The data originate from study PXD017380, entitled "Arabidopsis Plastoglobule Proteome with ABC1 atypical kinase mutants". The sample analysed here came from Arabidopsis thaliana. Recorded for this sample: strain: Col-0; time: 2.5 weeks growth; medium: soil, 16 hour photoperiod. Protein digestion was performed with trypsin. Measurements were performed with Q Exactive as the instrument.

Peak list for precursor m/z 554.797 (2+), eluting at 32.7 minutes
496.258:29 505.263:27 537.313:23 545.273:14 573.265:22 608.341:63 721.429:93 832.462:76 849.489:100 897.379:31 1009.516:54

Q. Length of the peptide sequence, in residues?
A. The peptide has 9 residues.

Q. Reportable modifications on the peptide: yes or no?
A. Yes. Mods: carbamidomethylation on C2.

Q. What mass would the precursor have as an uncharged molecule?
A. First m/z − 1.00728, then × 2: 1107.579 Da.

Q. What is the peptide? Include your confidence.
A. VC[Carbamidomethyl]QLANYLK (99%)

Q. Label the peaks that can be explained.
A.
849.489	y7
721.429	y6
832.462	y7-NH3
608.341	y5
1009.516	y8
505.263	y8(2+)
537.313	y4

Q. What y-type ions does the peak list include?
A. y4, y5, y6, y7 and y8.

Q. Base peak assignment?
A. The peak at m/z 849.489 is assigned to y7, which represents the last 7 residues (QLANYLK), charge 1+.

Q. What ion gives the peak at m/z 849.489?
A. The annotation at m/z 849.489 is y7, which stands for the last 7 residues (QLANYLK), charge 1+.

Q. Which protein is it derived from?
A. Acetyl-coenzyme A synthetase, chloroplastic/glyoxysomal (ACS, B9DGD6), residues 207 to 215; the same sequence is also encoded elsewhere (other genes: 3).